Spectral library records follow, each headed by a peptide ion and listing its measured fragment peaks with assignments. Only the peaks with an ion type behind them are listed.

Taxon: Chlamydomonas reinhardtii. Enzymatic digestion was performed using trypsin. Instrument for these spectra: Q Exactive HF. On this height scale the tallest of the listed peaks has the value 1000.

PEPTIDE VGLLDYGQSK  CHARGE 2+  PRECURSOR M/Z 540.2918
129.102, 358 = a2; 130.087, 108 = y1-NH3; 136.076, 270 = imm. Y; 147.113, 183 = y1; 157.097, 97 = b2
234.146, 96 = y2; 270.182, 91 = b3; 419.225, 260 = y4; 531.282, 229 = precursor-H2O 2+; 582.290, 675 = y5
697.317, 1000 = y6; 810.396, 807 = y7; 980.501, 987 = y9
Match confidence: very strong, 99%